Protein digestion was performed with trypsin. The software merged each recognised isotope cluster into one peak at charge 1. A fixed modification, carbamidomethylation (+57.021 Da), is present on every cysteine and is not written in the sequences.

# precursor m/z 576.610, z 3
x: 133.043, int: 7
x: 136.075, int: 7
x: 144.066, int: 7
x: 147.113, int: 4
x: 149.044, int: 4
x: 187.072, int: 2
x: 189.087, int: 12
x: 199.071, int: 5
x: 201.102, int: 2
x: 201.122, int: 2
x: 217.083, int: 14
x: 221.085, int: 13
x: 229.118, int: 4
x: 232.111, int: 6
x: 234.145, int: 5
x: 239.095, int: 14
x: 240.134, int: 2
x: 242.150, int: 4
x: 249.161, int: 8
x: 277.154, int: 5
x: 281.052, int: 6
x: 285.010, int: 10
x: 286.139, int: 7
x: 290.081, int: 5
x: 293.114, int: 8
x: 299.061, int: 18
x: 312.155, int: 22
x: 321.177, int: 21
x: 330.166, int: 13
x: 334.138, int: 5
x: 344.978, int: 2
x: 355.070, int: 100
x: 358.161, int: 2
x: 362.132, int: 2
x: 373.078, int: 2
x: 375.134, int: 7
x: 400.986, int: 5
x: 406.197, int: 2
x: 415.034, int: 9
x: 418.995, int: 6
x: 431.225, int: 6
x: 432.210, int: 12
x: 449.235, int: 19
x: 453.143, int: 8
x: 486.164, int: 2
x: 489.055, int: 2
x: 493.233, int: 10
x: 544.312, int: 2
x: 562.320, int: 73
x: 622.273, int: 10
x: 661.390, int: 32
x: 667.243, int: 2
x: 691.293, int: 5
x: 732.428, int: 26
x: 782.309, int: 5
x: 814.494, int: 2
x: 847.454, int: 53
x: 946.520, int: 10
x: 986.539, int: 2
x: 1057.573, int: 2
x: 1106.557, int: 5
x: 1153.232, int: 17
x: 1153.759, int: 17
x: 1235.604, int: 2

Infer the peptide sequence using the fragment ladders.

The neutral mass is 1726.808 Da for the 3+ precursor at m/z 576.610.

Reading the y ions from the C-terminus, with water plus a proton (19.018) as the start:
y1 147.113: +128.095 = K
y2 234.145: +87.032 = S
y3 321.177: +87.032 = S
y4 449.235: +128.058 = Q
y5 562.320: +113.085 = L/I
y6 661.390: +99.070 = V
y7 732.428: +71.038 = A
y8 847.454: +115.026 = maybe D
y9 946.520: +99.066 = V
y10 1106.557: +160.037 = C(+57.02)
y11 1235.604: +129.047 = E
The last y ion falls 492.21 short of MH+, which corresponds to an unread stretch

In the b series, reading runs from the N-terminus and begins at a proton (1.007):
b2 217.083: +216.076 = a mass that would fit D + T, or E + S
b3 330.166: +113.083 = L/I
b4 493.233: +163.067 = Y
b5 622.273: +129.040 = E
b6 782.309: +160.036 = C(+57.02)

Sequence with mass gaps: <216.076>LYECV<115.026>AVLQSSK. Leu and Ile weigh the same, so both are written L.

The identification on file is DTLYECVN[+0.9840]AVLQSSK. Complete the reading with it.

216.076 Da is DT, whose residues add up to 216.075.
115.026 Da is N[+0.9840], whose residues add up to 115.027.
Its calculated mass is 1726.808 Da, and the precursor gives 1726.808.

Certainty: near certain, 99%
Peaks accounted for:
* 133.043 = immonium C(cam)
* 136.075 = immonium Y
* 147.113 = y1
* 187.072 = int N[+0.9840]A
* 189.087 = a2
* 199.071 = b2-H2O
* 217.083 = b2
* 234.145 = y2
* 242.150 = int LQ
* 249.161 = int LY-CO
* 277.154 = int LY
* 286.139 = int VN[+0.9840]A
* 290.081 = int EC
* 293.114 = int YE
* 312.155 = b3-H2O
* 321.177 = y3
* 330.166 = b3
* 375.134 = int CVN[+0.9840]
* 406.197 = int LYE
* 431.225 = y4-H2O
* 432.210 = y4-NH3
* 449.235 = y4
* 453.143 = int YEC
* 493.233 = b4
* 544.312 = y5-H2O
* 562.320 = y5
* 622.273 = b5
* 661.390 = y6
* 732.428 = y7
* 782.309 = b6
* 847.454 = y8
* 946.520 = y9
* 1106.557 = y10
* 1235.604 = y11